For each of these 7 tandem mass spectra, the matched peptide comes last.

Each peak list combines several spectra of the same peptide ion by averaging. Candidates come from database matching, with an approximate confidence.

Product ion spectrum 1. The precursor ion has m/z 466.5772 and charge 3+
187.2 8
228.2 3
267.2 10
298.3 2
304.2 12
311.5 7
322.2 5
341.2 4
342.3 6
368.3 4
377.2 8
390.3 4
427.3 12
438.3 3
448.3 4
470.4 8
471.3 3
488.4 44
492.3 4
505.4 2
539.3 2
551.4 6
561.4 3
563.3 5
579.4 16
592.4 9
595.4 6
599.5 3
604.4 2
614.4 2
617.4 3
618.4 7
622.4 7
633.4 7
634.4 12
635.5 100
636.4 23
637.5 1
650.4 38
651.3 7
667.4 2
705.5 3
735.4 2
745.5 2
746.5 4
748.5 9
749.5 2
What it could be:
1. SPHEQAIFEIAR - good
PTMs: none | Backbone bonds with an ion: 5 of 11
Fragment annotation:
635.5 → y_5
488.4 → y_4
650.4 → b_6
636.4 → y_5 iso1
579.4 → b_5
304.2 → b_3-H2O
748.5 → y_6
470.4 → y_4-H2O
618.4 → y_5-NH3
633.4 → b_6-NH3
651.3 → b_6 iso1
551.4 → a_5
342.3 → y_3-NH3
322.2 → b_3
746.5 → b_7-NH3
561.4 → b_5-H2O
617.4 → y_5-H2O
745.5 → b_7-H2O
749.5 → y_6 iso1

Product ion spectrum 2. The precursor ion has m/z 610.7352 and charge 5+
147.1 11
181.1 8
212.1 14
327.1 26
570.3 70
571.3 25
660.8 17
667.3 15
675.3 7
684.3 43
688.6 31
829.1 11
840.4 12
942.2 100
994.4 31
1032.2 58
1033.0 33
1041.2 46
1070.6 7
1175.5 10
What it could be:
1. TLLHDKPTPIADRPTPEPTWVNPTKPK - good
PTMs: none | Backbone bonds with an ion: 7 of 26
Fragment annotation:
942.2 → b_17++
570.3 → y_5
1032.2 → b_19-H2O++
1041.2 → b_19++
684.3 → y_6
571.3 → y_5 iso1
660.8 → b_18+++
667.3 → y_6-NH3
829.1 → b_15++
147.1 → y_1
1175.5 → b_21-NH3++
1070.6 → y_9

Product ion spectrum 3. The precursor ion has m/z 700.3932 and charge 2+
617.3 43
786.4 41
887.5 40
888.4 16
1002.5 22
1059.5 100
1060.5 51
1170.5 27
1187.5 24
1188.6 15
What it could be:
1. VLQGDTGLPVTTAK - good
PTMs: none | Backbone bonds with an ion: 5 of 13
Fragment annotation:
1059.5 → y_11
1060.5 → y_11 iso1
786.4 → y_8
887.5 → y_9
1170.5 → y_12-NH3
1187.5 → y_12
1002.5 → y_10
888.4 → y_9 iso1
1188.6 → y_12 iso1

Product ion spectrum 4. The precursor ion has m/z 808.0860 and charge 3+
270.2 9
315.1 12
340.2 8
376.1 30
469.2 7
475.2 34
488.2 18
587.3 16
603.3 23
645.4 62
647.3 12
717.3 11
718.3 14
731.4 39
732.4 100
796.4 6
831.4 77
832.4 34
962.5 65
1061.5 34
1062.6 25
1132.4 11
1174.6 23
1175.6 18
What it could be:
1. TANFVNSWGDGVLVMVSGLVQTK - good
PTMs: none | Backbone bonds with an ion: 9 of 22
Fragment annotation:
732.4 → y_7
831.4 → y_8
962.5 → y_9
645.4 → y_6
475.2 → y_4
832.4 → y_8 iso1
1061.5 → y_10
376.1 → y_3
1062.6 → y_10 iso1
1174.6 → y_11
1175.6 → y_11 iso1
647.3 → b_6
1132.4 → b_11-NH3
717.3 → b_7-NH3
796.4 → b_15++

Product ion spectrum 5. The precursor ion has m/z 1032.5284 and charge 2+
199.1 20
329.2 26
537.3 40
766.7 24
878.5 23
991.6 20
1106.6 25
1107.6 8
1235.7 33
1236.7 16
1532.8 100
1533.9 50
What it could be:
1. TSASGQPTVEDLLDIYNIK - good
PTMs: none | Backbone bonds with an ion: 6 of 18
Fragment annotation:
1532.8 → y_13
1533.9 → y_13 iso1
537.3 → y_4
1235.7 → y_10
329.2 → b_4-H2O
1106.6 → y_9
766.7 → y_13++
878.5 → y_7
991.6 → y_8
1236.7 → y_10 iso1
1107.6 → y_9 iso1

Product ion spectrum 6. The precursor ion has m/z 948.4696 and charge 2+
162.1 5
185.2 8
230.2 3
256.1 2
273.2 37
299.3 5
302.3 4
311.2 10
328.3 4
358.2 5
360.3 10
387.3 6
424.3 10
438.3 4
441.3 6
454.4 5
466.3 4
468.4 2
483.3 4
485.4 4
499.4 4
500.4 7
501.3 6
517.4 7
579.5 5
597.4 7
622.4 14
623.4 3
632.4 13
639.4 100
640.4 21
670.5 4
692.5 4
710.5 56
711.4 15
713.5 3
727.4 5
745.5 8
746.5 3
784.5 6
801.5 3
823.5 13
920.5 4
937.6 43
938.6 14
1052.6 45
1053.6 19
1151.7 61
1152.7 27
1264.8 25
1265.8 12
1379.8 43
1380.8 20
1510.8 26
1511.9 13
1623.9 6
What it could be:
1. SGQLMDIVDNIAPGFYR - firm
PTMs: none | Backbone bonds with an ion: 11 of 16
Fragment annotation:
639.4 → y_5
1151.7 → y_10
710.5 → y_6
1052.6 → y_9
1379.8 → y_12
937.6 → y_8
273.2 → b_3
1152.7 → y_10 iso1
1510.8 → y_13
1264.8 → y_11
640.4 → y_5 iso1
1380.8 → y_12 iso1
1053.6 → y_9 iso1
711.4 → y_6 iso1
938.6 → y_8 iso1
622.4 → y_5-NH3
1511.9 → y_13 iso1
632.4 → b_6
823.5 → y_7
1265.8 → y_11 iso1
745.5 → b_7
500.4 → b_5-NH3
517.4 → b_5
1623.9 → y_14
727.4 → b_7-H2O
358.2 → a_4
692.5 → y_6-H2O
485.4 → y_3
499.4 → b_5-H2O
920.5 → y_8-NH3
623.4 → y_5-NH3 iso1
746.5 → b_7 iso1
256.1 → b_3-NH3
468.4 → y_3-NH3

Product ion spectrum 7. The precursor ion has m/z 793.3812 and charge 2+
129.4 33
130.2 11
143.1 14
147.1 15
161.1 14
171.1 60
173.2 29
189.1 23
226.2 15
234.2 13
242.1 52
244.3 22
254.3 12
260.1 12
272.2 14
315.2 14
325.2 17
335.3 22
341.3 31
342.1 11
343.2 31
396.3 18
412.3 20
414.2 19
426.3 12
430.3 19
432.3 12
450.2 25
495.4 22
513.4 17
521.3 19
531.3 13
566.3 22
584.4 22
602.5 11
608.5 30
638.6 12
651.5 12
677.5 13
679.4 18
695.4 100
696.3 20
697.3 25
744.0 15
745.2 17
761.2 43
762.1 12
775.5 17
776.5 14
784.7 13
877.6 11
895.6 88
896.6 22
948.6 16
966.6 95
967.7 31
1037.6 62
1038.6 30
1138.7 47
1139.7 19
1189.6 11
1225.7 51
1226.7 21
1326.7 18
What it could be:
1. STATSTAATVSSADTSK - firm
PTMs: none | Backbone bonds with an ion: 14 of 16
Fragment annotation:
695.4 → y_7
966.6 → y_10
895.6 → y_9
1037.6 → y_11
171.1 → b_2-H2O
242.1 → b_3-H2O
1225.7 → y_13
1138.7 → y_12
967.7 → y_10 iso1
343.2 → b_4-H2O
608.5 → y_6
1038.6 → y_11 iso1
450.2 → y_4
189.1 → b_2
896.6 → y_9 iso1
335.3 → y_3
1226.7 → y_13 iso1
696.3 → y_7 iso1
521.3 → y_5
1139.7 → y_12 iso1
430.3 → b_5-H2O
1326.7 → y_14
147.1 → y_1
161.1 → a_2
531.3 → b_6-H2O
234.2 → y_2
784.7 → precursor-H2O++
260.1 → b_3
432.3 → y_4-H2O
602.5 → b_7-H2O

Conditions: The material is from Zea mays. Fragmentation = HCD. Fragment masses are of low resolution, good to about 0.5 m/z.